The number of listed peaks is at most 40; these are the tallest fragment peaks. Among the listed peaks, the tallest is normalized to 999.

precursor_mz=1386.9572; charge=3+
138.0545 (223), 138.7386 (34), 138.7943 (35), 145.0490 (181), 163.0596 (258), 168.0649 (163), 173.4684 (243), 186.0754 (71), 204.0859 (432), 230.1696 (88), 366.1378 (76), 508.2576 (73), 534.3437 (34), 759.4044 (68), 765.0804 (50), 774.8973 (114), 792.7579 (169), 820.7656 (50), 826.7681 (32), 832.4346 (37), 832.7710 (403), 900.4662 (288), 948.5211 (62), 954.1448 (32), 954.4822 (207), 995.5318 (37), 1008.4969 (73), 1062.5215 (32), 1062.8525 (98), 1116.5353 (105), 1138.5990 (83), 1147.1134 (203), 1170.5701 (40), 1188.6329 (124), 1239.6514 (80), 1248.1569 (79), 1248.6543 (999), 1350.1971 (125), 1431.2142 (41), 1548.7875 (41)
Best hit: [TMT6plex]-YDSSASSTYK[TMT6plex]PN[Glycan:HexNAc2Hex9]GTK[TMT6plex] via the M+1 peak
Probability correct: 0.90
Modified residues: a TMT 6/10/11-plex tag on the N-terminus, a TMT 6/10/11-plex tag on K10, an N-glycan of composition HexNAc2Hex9 on N12 and a TMT 6/10/11-plex tag on K15 | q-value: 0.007 | Protein's organism: Chaetomium thermophilum | Measured neutral mass: 4157.850 Da (M+1 peak)
Peak annotations: 138.0545 -> ox HexNAc fragment, 168.0649 -> ox HexNAc-2H2O, 186.0754 -> ox HexNAc-H2O, 204.0859 -> ox HexNAc, 230.1696 -> intact tag, 366.1378 -> ox HexHexNAc, 508.2576 -> b2, 534.3437 -> y3, 765.0804 -> Y0³⁺, 774.8973 -> b10²⁺, 832.7710 -> Y1³⁺, 900.4662 -> Y2³⁺, 954.4822 -> Y3³⁺, 1008.4969 -> Y4³⁺, 1062.5215 -> Y5³⁺, 1062.8525 -> Y5³⁺ 13C, 1147.1134 -> Y0²⁺, 1248.6543 -> Y1²⁺, 1350.1971 -> Y2²⁺, 1431.2142 -> Y3²⁺, 1548.7875 -> b10

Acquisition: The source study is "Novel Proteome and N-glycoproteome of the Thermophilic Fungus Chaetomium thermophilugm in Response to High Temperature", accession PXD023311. The origin of the sample is Thermochaetoides thermophila. Experimental condition: strain: CGMCC 3.17990; material: mycelium; medium: CCM medium; time: 3 days growth; temperature: 30, 50 and 55 °C mixed in one TMT set; fraction: 8. Enzymatic digestion was performed using trypsin. Spectra were acquired by HCD fragmentation; the instrument was Q Exactive Plus.